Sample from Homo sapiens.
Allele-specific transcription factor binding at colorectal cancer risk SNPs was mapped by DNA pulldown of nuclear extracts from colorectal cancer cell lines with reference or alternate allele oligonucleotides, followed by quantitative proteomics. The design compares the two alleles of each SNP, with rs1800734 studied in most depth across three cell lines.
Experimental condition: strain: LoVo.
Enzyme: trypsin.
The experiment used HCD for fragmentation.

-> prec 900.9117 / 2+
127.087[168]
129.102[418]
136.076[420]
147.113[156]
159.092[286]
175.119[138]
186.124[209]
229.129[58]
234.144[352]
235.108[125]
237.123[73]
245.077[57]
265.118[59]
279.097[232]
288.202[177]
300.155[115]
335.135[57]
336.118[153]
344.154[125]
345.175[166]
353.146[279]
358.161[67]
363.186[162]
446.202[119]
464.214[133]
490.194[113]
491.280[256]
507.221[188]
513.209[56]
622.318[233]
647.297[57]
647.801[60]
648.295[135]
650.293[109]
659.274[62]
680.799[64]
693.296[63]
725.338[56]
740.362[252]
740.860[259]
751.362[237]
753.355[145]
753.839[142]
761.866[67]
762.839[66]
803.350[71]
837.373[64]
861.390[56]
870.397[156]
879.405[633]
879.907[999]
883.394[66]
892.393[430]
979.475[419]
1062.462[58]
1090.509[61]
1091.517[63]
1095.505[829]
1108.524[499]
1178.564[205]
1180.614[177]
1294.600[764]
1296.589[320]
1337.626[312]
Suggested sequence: YDGK[Carbamyl]WEVEEMKESK - tentative, 55%; else [Carbamyl]-YDGKWEVEEMKESK - tentative, 40%
Protein match: Calnexin (CANX, P27824)
Protein's organism: Homo sapiens
Neutral mass: 1799.809 Da
What each peak is for the first candidate:
147.113  y1
234.144  y2
363.186  y3
491.280  y4
622.318  y5
751.362  y6
979.475  y8
1108.524  y9
1294.600  y10
647.801  y10++
761.866  y12++
279.097  b2
336.118  b3
507.221  b4
693.296  b5
129.102  y1-H2O
345.175  y3-H2O
1090.509  y9-H2O
753.355  y12-NH3++
490.194  b4-NH3
892.393  parent-NH3++
229.129  internal GK[Carbamyl]
344.154  internal DGK[Carbamyl]
358.161  internal EVE
136.076  imm(Y)
159.092  imm(W)
1091.517  y9-H2O M+1